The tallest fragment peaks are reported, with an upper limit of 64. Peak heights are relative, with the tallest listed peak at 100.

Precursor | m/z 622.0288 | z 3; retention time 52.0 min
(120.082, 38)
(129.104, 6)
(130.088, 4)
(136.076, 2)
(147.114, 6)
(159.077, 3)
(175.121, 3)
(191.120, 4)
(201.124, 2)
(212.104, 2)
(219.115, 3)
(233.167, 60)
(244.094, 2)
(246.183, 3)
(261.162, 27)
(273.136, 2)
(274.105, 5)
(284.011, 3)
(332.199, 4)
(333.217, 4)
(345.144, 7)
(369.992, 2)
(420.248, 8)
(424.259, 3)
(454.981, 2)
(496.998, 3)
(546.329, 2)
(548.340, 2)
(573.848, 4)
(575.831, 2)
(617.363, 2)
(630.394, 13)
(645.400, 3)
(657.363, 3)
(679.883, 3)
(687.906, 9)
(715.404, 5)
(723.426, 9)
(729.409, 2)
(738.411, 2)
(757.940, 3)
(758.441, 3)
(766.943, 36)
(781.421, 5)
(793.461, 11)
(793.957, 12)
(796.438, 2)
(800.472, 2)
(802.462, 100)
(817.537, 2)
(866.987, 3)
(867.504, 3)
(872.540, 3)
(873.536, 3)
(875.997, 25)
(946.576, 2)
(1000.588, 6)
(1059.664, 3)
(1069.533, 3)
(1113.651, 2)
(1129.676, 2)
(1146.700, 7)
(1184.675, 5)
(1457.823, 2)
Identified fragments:
120.082  imm(F)
129.104  y1-H2O
130.088  y1-NH3
147.114  y1
159.077  int. AS
191.120  int. FA-CO
201.124  int. IS
219.115  int. FA
233.167  a2
246.183  y2
261.162  b2
274.105  int. SAD
332.199  b3
333.217  y3
345.144  int. ASAD
420.248  y4
548.340  y5
573.848  y10^2
630.394  y11^2
687.906  y12^2
723.426  y13^2
757.940  y14-H2O^2
758.441  y14-H2O^2+i
766.943  y14^2
793.461  y15-H2O^2
793.957  y15-H2O^2+i
802.462  y15^2
817.537  y7
866.987  y16-H2O^2
875.997  y16^2
946.576  y8
1059.664  y9
1129.676  y10-NH3
1146.700  y10
Leading candidate: LFASADISLERLKSSVK - firm
Modified residues: none; Elemental formula: C83H142N22O26; Monoisotopic mass: 1863.0466 Da; Error: +9.7 ppm; Share of listed intensity explained: 84%; Bonds covered: 15 of 16; From protein: Gasdermin-E (GSDME, O60443); Residues: 451-467; Residues the ladder does not order: R11-L12

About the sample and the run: Sample organism: Homo sapiens. The protein sample was treated with trypsin for digestion. Note that fragmentation was by HCD.